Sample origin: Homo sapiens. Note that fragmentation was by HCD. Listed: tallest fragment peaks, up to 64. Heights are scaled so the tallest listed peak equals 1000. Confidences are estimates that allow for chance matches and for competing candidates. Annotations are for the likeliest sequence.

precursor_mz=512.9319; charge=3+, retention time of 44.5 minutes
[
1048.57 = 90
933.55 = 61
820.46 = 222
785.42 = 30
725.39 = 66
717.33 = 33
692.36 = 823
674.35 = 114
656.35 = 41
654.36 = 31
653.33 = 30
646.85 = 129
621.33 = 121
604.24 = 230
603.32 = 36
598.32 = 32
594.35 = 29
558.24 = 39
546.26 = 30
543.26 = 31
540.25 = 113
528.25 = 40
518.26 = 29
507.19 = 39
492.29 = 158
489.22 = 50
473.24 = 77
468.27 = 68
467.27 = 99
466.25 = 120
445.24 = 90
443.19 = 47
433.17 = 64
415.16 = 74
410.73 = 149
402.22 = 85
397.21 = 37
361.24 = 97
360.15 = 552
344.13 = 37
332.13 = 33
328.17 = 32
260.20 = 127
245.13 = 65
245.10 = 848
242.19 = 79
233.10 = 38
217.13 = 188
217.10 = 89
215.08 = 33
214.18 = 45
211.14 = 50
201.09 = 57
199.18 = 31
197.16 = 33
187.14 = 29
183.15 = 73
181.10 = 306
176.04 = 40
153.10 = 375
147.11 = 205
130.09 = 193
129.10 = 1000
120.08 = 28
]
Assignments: y1 +K (147.11), y2 +L (260.20), y3 +T (361.24), y4 +M (492.29), y5 +E (621.33), y6 +A (692.36), y7 +K (820.46), y7²⁺ (410.73), y8 +I (933.55), y8²⁺ (467.27), y9 +D (1048.57), y10²⁺ +F (598.32), y11²⁺ +P (646.85), b2 +PM(+15.99) (245.10), b5 +PFD (604.24), b6 +I (717.33), y1-H2O (129.10), y1-NH3 (130.09), y2-H2O (242.19), y5-H2O (603.32), y6-H2O (674.35), y7-NH3²⁺ (402.22), b2-CH4SO (181.10), b5-CH4SO (540.25), b6-CH4SO (653.33), a2 (217.10), AE internal (201.09), MT-H2O internal (215.08), PF-CO internal (217.13), MT internal (233.10), PF internal (245.13), AEM internal (332.13), PFD internal (360.15), AEMT internal (433.17), PFDI internal (473.24), M(+15.99)PFD internal (507.19), immonium F (120.08)
Possible identities:
  PM(+15.99)PFDIKAEMTLK (prob. 0.99)
Chemical formula: C69H113N15O20S2; Monoisotopic mass: 1535.7728 Da; Error: +0.7 ppm; Matched intensity: 81%; Cleavages seen: 11 of 12; Protein match: Carbonyl reductase [NADPH] 3 (CBR3, O75828); Organism: Homo sapiens; Precursor neutral mass: 1535.774 Da; Stretches of unproven order: P1-M2